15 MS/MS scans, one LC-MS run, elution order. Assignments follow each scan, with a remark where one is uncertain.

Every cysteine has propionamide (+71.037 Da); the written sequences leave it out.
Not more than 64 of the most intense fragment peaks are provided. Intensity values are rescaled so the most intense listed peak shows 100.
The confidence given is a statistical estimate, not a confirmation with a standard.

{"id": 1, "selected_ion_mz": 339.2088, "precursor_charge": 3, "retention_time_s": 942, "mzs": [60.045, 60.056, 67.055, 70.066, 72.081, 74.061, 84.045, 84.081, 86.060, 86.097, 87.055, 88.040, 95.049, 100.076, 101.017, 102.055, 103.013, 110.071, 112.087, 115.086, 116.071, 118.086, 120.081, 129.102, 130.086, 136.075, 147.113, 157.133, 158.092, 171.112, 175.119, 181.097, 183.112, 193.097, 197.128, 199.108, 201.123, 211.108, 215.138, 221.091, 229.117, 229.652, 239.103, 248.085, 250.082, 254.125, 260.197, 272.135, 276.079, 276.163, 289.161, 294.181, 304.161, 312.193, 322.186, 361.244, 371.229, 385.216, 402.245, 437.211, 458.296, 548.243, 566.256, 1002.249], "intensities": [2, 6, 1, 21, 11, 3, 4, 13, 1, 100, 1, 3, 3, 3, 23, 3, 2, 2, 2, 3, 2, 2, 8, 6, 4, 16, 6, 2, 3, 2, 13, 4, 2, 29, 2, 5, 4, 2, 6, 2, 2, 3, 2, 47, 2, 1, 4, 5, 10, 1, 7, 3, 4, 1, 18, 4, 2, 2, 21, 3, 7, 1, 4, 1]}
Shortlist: unknown

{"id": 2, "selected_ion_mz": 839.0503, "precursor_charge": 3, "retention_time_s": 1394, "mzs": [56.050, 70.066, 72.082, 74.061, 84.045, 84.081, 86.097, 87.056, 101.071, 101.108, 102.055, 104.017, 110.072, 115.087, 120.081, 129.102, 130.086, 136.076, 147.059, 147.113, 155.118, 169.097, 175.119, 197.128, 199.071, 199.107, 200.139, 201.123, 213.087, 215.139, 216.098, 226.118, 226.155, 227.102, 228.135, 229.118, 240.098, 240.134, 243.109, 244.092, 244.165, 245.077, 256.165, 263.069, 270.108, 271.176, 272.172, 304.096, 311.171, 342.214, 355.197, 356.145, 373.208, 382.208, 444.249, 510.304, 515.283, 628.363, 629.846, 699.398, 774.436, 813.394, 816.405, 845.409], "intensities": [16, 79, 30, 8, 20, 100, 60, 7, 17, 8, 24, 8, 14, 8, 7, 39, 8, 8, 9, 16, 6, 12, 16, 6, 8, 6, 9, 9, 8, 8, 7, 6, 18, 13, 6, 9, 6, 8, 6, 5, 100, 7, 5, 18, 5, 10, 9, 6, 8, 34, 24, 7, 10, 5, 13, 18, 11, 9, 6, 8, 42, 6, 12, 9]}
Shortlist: {"KAAAPAPEEEM[Oxidation]DECEQALAAEPK": "99%"}
Ion assignments: 70.066 = immonium P, 74.061 = y1 2+, 84.045 = immonium E-H2O, 84.081 = immonium K-NH3, 86.097 = immonium L/I, 101.071 = immonium Q, 101.108 = a1, 102.055 = immonium E, 129.102 = y1-H2O, 130.086 = y1-NH3, 147.113 = y1, 169.097 = int. AP, 199.107 = int. PE-CO, 200.139 = b2, 226.155 = y2-H2O, 227.102 = int. PE, 240.134 = int. AAP, 244.165 = y2, 245.077 = int. DE, 256.165 = int. ALA, 263.069 = int. M[Oxidation]D, 271.176 = b3, 304.096 = int. EC, 311.171 = int. AAAP, 342.214 = b4, 355.197 = y3-H2O, 356.145 = int. PEE, 373.208 = y3, 444.249 = y4, 510.304 = b6, 515.283 = y5, 628.363 = y6, 699.398 = y7

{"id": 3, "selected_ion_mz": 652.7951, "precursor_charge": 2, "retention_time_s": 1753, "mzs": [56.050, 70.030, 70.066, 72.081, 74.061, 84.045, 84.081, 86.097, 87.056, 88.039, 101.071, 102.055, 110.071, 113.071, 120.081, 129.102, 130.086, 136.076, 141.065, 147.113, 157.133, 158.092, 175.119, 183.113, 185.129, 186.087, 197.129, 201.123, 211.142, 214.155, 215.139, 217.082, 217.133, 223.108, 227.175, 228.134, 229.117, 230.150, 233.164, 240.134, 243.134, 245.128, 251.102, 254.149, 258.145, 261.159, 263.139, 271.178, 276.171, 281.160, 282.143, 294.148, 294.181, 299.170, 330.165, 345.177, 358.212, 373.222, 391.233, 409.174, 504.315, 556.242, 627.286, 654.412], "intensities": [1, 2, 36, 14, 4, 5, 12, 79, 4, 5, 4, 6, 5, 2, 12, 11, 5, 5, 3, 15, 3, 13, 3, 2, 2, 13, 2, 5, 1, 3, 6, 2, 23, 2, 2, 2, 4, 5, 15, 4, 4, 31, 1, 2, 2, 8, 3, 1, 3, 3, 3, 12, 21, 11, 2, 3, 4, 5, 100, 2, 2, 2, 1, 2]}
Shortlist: no confident match

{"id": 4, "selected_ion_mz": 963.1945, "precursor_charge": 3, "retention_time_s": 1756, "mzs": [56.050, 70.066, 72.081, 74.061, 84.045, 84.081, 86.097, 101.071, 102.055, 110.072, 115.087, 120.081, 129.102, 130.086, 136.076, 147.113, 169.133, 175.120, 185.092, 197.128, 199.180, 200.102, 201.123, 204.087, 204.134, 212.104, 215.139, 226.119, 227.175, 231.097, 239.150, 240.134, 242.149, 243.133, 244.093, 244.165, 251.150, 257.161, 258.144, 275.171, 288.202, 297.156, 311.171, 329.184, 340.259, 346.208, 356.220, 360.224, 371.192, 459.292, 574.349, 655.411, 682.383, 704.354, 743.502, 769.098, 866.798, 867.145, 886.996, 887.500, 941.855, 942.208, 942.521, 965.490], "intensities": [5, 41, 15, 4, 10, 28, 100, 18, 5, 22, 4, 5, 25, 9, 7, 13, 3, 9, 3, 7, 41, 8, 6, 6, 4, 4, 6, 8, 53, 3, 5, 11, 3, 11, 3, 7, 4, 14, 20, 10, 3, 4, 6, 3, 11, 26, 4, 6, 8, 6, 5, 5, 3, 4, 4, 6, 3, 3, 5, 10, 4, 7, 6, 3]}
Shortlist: {"LILEQM[Oxidation]QKDPQALSEHLKNPVIAQK": "90%"}
Ion assignments: 70.066 = immonium P, 72.081 = immonium V, 74.061 = y1 2+, 84.045 = immonium E-H2O, 84.081 = immonium K-NH3, 86.097 = immonium L/I, 101.071 = immonium Q, 102.055 = immonium E, 110.072 = immonium H, 129.102 = y1-H2O, 130.086 = y1-NH3, 147.113 = y1, 169.133 = int. PV-CO, 197.128 = int. PV, 199.180 = a2, 200.102 = int. QA, 201.123 = int. LS, 212.104 = int. NP, 215.139 = int. LE-CO, 226.119 = int. PQ, 227.175 = b2, 243.133 = int. LE, 251.150 = int. HL, 257.161 = y2-H2O, 258.144 = y2-NH3, 275.171 = y2, 297.156 = int. PQA, 311.171 = int. NPV, 329.184 = y3-NH3, 340.259 = b3, 346.208 = y3, 356.220 = int. ILE, 371.192 = int. LEQ, 459.292 = y4, 574.349 = y10 2+, 655.411 = y6, 682.383 = y12 2+, 886.996 = y16 2+, 941.855 = p-CH4SO 3+

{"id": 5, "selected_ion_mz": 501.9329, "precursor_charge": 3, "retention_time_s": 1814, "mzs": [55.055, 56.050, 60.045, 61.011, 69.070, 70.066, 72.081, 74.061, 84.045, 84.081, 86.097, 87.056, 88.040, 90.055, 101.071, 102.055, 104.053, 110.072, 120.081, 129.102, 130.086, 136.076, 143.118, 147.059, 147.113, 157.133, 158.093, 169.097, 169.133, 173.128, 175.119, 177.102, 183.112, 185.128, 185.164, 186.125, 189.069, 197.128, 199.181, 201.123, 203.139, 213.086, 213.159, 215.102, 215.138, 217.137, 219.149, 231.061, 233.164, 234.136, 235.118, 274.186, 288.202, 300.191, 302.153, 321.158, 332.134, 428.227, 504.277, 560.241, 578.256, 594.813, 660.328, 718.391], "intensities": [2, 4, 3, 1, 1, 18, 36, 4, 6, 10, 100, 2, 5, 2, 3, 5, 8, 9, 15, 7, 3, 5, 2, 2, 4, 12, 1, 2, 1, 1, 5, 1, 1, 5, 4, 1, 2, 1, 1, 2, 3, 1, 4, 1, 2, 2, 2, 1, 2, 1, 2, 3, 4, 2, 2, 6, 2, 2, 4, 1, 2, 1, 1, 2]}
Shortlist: {"ALMGLYHGQVLCK": "99%"}
Ion assignments: 72.081 = immonium V, 74.061 = y1 2+, 84.045 = immonium Q-NH3, 84.081 = immonium K-NH3, 86.097 = immonium L/I, 101.071 = immonium Q, 104.053 = immonium M, 110.072 = immonium H, 129.102 = y1-H2O, 130.086 = y1-NH3, 136.076 = immonium Y, 147.113 = y1, 157.133 = a2, 185.128 = b2, 185.164 = int. VL-CO, 189.069 = int. MG, 213.159 = int. VL, 302.153 = int. LMG, 321.158 = y2, 428.227 = y7 2+, 594.813 = y10 2+, 660.328 = y11 2+, 718.391 = y6

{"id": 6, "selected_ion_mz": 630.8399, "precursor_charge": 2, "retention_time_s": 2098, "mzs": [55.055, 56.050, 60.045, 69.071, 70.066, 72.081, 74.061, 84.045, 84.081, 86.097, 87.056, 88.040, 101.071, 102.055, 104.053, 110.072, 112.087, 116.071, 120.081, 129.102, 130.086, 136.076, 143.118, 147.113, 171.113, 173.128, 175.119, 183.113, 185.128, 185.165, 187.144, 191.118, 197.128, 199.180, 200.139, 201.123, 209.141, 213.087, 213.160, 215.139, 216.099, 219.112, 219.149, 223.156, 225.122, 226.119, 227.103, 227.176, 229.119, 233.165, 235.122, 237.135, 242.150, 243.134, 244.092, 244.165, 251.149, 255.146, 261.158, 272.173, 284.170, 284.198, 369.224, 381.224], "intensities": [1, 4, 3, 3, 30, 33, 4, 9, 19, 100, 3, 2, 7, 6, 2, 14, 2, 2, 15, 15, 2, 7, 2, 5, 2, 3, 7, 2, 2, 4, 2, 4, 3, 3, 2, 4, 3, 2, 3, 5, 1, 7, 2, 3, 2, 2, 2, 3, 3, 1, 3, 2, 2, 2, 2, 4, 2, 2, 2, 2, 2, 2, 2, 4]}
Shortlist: {"SAGGIGVAVSCIR": "40%", "another sequence or form": "60%"}
Ion assignments: 60.045 = a1, 72.081 = immonium V, 86.097 = immonium L/I, 112.087 = immonium R-NH3, 175.119 = y1, 216.099 = b3

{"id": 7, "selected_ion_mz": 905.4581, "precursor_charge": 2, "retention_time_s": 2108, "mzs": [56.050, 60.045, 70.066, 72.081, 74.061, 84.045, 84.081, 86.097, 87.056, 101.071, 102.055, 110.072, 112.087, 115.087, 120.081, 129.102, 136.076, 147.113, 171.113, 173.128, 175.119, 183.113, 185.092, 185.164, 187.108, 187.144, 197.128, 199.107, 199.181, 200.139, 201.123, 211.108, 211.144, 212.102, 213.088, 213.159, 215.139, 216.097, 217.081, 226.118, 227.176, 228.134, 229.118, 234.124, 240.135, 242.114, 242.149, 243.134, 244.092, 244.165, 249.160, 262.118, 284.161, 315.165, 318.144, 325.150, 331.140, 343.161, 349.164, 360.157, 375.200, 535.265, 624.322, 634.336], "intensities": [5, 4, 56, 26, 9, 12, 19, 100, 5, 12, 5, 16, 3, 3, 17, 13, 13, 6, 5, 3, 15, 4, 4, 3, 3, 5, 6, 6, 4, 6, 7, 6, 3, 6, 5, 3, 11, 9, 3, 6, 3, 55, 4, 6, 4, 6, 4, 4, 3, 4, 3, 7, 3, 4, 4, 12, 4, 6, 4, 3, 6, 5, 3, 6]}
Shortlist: {"LNFSTPTSTNIVSVCR": "90%"}
Ion assignments: 60.045 = immonium S, 70.066 = immonium P, 72.081 = immonium V, 74.061 = immonium T, 86.097 = immonium L/I, 87.056 = immonium N, 112.087 = immonium R-NH3, 120.081 = immonium F, 171.113 = int. TP-CO, 175.119 = y1, 185.164 = int. IV-CO, 187.108 = int. VS, 199.107 = int. TP, 200.139 = a2, 211.108 = b2-NH3, 213.159 = int. IV, 216.097 = int. TN, 228.134 = b2, 234.124 = int. NF-CO, 262.118 = int. NF, 349.164 = y2, 375.200 = b3, 535.265 = y4, 624.322 = y11 2+, 634.336 = y5

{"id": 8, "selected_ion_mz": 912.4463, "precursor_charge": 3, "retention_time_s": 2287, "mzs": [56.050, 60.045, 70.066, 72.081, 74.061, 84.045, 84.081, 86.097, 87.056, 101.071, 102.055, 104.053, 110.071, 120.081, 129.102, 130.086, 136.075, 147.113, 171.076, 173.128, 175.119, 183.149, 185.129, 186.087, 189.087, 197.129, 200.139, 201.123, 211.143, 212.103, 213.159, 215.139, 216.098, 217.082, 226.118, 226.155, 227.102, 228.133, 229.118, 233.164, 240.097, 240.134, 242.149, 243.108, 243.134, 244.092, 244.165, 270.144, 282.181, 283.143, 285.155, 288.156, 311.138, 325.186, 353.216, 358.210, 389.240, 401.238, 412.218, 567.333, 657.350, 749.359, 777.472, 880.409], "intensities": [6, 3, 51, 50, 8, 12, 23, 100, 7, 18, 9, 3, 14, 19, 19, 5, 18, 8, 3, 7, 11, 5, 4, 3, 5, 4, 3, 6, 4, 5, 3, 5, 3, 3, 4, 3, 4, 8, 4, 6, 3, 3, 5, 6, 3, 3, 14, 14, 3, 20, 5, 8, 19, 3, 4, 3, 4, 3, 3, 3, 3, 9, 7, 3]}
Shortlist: {"TVLSANADHMAQIEGLM[Oxidation]DDVDFKAK": "30%", "TVLSANADHM[Oxidation]AQIEGLMDDVDFKAK": "30%", "another sequence or form": "40%"}
Ion assignments (best match): 60.045 = immonium S, 72.081 = immonium V, 74.061 = y1 2+, 84.045 = immonium E-H2O, 84.081 = immonium K-NH3, 86.097 = immonium L/I, 87.056 = immonium N, 101.071 = immonium Q, 102.055 = immonium E, 104.053 = immonium M, 110.071 = immonium H, 120.081 = immonium F, 129.102 = y1-H2O, 130.086 = y1-NH3, 147.113 = y1, 173.128 = a2, 200.139 = y2-H2O, 201.123 = b2, 401.238 = b4, 657.350 = b7

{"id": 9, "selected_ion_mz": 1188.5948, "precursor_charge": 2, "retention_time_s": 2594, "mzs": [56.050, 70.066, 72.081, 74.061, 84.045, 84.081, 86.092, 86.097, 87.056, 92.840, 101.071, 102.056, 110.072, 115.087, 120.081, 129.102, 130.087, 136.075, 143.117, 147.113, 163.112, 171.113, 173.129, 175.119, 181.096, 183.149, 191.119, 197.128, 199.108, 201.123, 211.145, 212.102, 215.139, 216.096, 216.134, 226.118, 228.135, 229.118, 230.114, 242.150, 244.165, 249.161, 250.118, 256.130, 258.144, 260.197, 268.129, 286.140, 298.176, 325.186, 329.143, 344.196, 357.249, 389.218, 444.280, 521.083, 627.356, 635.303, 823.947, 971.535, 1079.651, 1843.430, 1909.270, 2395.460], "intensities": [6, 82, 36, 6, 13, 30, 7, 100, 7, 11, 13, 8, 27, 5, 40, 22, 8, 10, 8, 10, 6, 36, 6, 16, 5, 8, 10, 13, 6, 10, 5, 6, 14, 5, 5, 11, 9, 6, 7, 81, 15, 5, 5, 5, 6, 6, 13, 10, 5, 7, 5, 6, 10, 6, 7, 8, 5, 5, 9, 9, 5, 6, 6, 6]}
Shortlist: {"GIAFPTSISVNNCVCHFSPLK": "90%"}
Ion assignments: 70.066 = immonium P, 72.081 = immonium V, 74.061 = immonium T, 84.081 = immonium K-NH3, 86.097 = immonium L/I, 87.056 = immonium N, 110.072 = immonium H, 120.081 = immonium F, 129.102 = y1-H2O, 130.087 = y1-NH3, 143.117 = a2, 147.113 = y1, 171.113 = b2, 173.129 = int. SI-CO, 181.096 = int. PT-H2O, 183.149 = int. PL-CO, 199.108 = int. PT, 201.123 = int. SI, 211.145 = int. PL, 242.150 = b3, 260.197 = y2, 268.129 = int. PTS-H2O, 286.140 = int. PTS, 298.176 = int. SPL, 357.249 = y3, 389.218 = b4, 444.280 = y4

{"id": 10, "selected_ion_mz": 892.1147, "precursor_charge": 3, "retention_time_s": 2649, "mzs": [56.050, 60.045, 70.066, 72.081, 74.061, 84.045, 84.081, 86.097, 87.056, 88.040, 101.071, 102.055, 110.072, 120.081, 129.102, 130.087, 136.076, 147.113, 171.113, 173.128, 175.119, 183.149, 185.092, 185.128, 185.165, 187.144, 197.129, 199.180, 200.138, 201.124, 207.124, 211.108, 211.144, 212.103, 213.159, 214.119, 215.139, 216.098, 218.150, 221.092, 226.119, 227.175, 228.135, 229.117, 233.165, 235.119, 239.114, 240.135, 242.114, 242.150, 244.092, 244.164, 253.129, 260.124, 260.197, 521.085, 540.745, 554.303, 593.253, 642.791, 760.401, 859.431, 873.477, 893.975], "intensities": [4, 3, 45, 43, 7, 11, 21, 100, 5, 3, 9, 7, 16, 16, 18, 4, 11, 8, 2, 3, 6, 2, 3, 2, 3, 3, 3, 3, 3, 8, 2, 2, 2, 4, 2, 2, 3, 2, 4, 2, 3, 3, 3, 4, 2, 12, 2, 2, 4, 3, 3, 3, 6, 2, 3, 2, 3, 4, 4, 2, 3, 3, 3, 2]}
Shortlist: {"TCEEHQLCVVAVLPHILDTGAAGR": "90%"}
Ion assignments: 70.066 = immonium P, 72.081 = immonium V, 74.061 = a1, 84.045 = immonium E-H2O, 86.097 = immonium L/I, 88.040 = immonium D, 101.071 = immonium Q, 102.055 = immonium E, 110.072 = immonium H, 171.113 = int. VA, 175.119 = y1, 183.149 = int. LP-CO, 185.165 = int. VL-CO, 199.180 = int. IL-CO, 201.124 = int. LD-CO, 207.124 = int. PH-CO, 211.144 = int. LP, 213.159 = int. VL, 227.175 = int. IL, 229.117 = int. LD, 235.119 = int. PH, 242.150 = int. QL, 554.303 = y11 2+, 593.253 = b9 2+, 642.791 = b10 2+, 760.401 = y8, 873.477 = y9

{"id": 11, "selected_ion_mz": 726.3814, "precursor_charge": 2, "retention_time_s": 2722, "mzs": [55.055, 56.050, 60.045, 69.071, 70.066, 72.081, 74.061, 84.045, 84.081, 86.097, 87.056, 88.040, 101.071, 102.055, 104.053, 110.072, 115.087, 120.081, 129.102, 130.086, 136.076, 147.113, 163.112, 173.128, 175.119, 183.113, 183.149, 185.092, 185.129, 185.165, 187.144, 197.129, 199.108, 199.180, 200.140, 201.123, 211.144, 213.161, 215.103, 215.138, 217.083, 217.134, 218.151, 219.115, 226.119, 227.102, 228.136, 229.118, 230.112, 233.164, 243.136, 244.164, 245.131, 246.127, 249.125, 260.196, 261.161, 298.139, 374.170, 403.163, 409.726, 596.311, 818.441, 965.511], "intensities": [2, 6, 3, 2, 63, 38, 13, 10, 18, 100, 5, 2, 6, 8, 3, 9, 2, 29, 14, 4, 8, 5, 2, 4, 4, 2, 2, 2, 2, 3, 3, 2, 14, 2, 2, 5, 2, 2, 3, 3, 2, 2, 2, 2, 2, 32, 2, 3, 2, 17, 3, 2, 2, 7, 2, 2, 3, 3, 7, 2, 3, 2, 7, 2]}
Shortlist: {"FLPEFPSCSLLK": "90%"}
Ion assignments: 60.045 = immonium S, 70.066 = immonium P, 84.045 = immonium E-H2O, 84.081 = immonium K-NH3, 86.097 = immonium L/I, 102.055 = immonium E, 120.081 = immonium F, 129.102 = y1-H2O, 130.086 = y1-NH3, 147.113 = y1, 173.128 = int. SL-CO, 183.113 = int. SL-H2O, 183.149 = int. LP-CO, 185.092 = int. PS, 199.108 = int. PE-CO, 201.123 = int. SL, 211.144 = int. LP, 227.102 = int. PE, 233.164 = a2, 260.196 = y2, 261.161 = b2, 374.170 = int. PEF, 409.726 = y7 2+, 596.311 = y10 2+, 818.441 = y7, 965.511 = y8

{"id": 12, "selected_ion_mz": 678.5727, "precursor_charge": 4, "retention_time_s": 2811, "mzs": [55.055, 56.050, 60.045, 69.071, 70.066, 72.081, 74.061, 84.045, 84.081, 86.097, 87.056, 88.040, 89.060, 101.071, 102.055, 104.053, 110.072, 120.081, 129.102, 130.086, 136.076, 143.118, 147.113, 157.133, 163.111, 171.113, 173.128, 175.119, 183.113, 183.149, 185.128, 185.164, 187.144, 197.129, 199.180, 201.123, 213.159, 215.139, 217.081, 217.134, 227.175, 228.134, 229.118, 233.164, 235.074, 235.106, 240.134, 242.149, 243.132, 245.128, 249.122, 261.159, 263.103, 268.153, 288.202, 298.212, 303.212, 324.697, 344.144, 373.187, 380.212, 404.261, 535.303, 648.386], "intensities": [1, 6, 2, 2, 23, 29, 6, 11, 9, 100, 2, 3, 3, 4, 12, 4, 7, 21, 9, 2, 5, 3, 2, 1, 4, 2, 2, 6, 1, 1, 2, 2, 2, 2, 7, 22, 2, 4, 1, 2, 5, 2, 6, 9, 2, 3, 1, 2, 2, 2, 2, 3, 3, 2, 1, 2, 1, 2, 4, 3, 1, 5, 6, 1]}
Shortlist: {"DIDFLKEEEHDCFLEEIMTKR": "90%"}
Ion assignments: 74.061 = immonium T, 84.045 = immonium E-H2O, 84.081 = immonium K-NH3, 86.097 = immonium L/I, 88.040 = a1, 102.055 = immonium E, 104.053 = immonium M, 110.072 = immonium H, 120.081 = immonium F, 175.119 = y1, 201.123 = a2, 215.139 = int. LE-CO, 229.118 = b2, 233.164 = int. FL-CO, 235.106 = int. DF-CO, 243.132 = int. LE, 261.159 = int. FL, 263.103 = int. DF, 268.153 = y4 2+, 303.212 = y2, 324.697 = y5 2+, 344.144 = b3, 380.212 = y6-H2O 2+, 404.261 = y3, 535.303 = y4, 648.386 = y5

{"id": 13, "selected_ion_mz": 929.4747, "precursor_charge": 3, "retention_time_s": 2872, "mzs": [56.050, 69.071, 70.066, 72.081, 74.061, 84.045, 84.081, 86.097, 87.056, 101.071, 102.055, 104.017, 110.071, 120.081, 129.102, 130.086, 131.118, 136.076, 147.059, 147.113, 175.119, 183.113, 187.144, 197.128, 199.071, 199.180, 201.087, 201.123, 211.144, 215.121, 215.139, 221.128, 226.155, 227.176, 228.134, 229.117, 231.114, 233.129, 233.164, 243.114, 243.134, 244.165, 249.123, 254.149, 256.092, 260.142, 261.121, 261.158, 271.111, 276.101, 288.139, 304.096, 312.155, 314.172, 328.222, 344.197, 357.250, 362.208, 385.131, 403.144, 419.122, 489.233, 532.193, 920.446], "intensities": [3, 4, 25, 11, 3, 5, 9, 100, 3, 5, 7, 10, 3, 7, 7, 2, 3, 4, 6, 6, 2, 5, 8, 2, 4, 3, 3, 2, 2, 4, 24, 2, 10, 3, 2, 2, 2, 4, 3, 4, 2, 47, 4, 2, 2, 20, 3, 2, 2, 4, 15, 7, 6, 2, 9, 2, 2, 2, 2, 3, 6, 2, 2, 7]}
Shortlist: {"ICEDSAEILDSDVLDRPLNIM[Oxidation]IPK": "60%", "another sequence or form": "40%"}
Ion assignments: 70.066 = immonium P, 72.081 = immonium V, 74.061 = y1 2+, 84.045 = immonium E-H2O, 84.081 = immonium K-NH3, 86.097 = immonium L/I, 87.056 = immonium N, 102.055 = immonium E, 129.102 = y1-H2O, 130.086 = y1-NH3, 147.113 = y1, 199.180 = int. IL-CO, 201.087 = int. AE, 201.123 = int. LD-CO, 211.144 = int. PL, 215.139 = int. EI-CO, 226.155 = y2-H2O, 227.176 = int. IL, 228.134 = int. LN, 229.117 = int. LD, 243.134 = int. EI, 244.165 = y2, 260.142 = a2, 276.101 = int. CE-CO, 288.139 = b2, 304.096 = int. CE, 314.172 = int. AEI, 357.250 = y3, 403.144 = int. EDSA, 419.122 = int. CED

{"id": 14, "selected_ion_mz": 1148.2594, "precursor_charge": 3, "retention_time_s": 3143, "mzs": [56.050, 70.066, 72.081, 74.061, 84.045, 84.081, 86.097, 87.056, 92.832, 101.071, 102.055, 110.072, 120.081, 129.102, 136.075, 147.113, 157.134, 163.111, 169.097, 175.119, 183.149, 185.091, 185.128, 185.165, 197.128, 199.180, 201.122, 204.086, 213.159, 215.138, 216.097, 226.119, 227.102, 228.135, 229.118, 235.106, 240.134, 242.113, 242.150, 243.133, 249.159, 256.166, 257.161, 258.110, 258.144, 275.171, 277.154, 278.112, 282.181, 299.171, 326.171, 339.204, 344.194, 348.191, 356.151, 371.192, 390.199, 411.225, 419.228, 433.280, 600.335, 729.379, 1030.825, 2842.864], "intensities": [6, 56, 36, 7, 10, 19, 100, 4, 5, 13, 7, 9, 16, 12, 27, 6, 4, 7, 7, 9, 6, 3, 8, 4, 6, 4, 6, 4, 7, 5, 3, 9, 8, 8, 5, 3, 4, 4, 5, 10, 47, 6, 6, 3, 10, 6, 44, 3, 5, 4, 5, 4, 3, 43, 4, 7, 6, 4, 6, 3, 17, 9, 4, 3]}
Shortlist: {"YIAIASTTVETTDPEKEVEPALELLEPIDQK": "60%", "another sequence or form": "40%"}
Ion assignments: 70.066 = immonium P, 72.081 = immonium V, 74.061 = y1 2+, 84.045 = immonium E-H2O, 84.081 = immonium K-NH3, 86.097 = immonium L/I, 101.071 = immonium Q, 102.055 = immonium E, 129.102 = y1-H2O, 136.075 = immonium Y, 147.113 = y1, 157.134 = int. IA-CO, 169.097 = int. PA, 185.128 = int. IA, 201.122 = int. TV, 215.138 = int. LE-CO, 227.102 = int. PE, 229.118 = int. VE, 243.133 = int. LE, 249.159 = a2, 256.166 = int. AIA, 257.161 = y2-H2O, 258.144 = y2-NH3, 275.171 = y2, 277.154 = b2, 282.181 = int. PAL, 326.171 = int. VEP, 348.191 = b3, 390.199 = y3, 411.225 = int. EPAL, 600.335 = y5, 729.379 = y6

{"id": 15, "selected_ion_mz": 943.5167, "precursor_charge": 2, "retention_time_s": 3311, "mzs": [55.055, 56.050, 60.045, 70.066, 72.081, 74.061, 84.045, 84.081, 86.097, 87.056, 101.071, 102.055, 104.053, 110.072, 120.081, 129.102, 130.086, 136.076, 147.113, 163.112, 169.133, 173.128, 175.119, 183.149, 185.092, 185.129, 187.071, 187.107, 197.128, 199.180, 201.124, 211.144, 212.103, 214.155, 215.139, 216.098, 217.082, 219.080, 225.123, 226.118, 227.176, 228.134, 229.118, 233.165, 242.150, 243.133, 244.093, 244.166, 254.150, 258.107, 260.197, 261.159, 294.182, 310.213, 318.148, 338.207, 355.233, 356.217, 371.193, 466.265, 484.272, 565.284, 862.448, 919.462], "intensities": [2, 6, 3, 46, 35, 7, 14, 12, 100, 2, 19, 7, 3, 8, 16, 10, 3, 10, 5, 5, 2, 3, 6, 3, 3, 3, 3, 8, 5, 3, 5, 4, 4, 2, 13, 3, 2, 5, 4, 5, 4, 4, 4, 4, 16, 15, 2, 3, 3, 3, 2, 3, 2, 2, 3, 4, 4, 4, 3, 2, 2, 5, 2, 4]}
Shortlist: {"ELLQLADALGPSICMLK": "99%"}
Ion assignments: 60.045 = immonium S, 70.066 = immonium P, 84.045 = immonium E-H2O, 84.081 = immonium K-NH3, 86.097 = immonium L/I, 101.071 = immonium Q, 102.055 = a1, 104.053 = immonium M, 129.102 = y1-H2O, 130.086 = y1-NH3, 147.113 = y1, 173.128 = int. SI-CO, 185.092 = int. PS, 185.129 = int. LA, 187.071 = int. AD, 199.180 = int. LL-CO, 201.124 = int. SI, 214.155 = int. LQ-CO, 215.139 = a2, 225.123 = b2-H2O, 227.176 = int. LL, 242.150 = int. LQ, 243.133 = b2, 258.107 = int. ADA, 260.197 = y2, 338.207 = b3-H2O, 355.233 = int. LLQ, 356.217 = b3, 371.193 = int. LADA, 466.265 = b4-H2O, 484.272 = b4, 565.284 = y4, 862.448 = y7, 919.462 = y8

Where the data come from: Sampled organism(s): Homo sapiens. enzyme=trypsin. These are HCD spectra acquired on Q Exactive HF.